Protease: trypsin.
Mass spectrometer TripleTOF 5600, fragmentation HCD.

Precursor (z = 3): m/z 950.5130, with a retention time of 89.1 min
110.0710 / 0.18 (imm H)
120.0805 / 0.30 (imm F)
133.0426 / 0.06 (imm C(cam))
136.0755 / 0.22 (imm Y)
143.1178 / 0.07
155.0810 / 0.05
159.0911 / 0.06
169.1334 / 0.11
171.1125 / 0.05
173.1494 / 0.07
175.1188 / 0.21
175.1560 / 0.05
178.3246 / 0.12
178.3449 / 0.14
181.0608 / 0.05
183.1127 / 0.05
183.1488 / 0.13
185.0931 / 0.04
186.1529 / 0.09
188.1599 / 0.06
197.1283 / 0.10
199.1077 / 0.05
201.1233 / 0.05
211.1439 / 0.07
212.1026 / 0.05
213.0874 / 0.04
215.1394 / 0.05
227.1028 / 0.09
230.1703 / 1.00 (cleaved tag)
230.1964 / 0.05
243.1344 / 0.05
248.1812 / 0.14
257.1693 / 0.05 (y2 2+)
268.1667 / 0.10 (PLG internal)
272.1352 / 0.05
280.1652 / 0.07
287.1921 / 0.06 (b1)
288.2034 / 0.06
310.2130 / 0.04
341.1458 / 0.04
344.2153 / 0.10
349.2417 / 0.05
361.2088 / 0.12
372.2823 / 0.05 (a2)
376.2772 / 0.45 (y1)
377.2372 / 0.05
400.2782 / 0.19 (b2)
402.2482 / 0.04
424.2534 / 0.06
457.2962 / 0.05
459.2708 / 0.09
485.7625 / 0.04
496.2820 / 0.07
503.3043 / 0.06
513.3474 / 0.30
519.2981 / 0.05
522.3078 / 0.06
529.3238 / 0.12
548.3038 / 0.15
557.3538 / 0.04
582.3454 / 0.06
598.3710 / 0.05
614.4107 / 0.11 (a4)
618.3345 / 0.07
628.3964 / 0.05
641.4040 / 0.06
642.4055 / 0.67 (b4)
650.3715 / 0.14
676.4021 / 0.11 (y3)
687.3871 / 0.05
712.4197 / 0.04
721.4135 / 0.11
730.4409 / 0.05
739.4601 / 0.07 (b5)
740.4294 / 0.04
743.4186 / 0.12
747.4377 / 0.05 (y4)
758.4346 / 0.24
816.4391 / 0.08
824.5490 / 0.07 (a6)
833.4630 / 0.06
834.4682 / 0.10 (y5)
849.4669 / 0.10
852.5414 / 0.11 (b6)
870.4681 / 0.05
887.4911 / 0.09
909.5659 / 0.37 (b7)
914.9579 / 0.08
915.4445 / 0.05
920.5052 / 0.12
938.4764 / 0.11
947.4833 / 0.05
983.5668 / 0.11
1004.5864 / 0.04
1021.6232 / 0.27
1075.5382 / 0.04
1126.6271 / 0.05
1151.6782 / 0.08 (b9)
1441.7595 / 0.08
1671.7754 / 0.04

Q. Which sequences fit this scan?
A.
- (+229.16)-GLLEPLGLEC(+57.02)TFIDDISAYHK(+229.16), probability 99%

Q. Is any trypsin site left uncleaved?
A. Zero missed sites.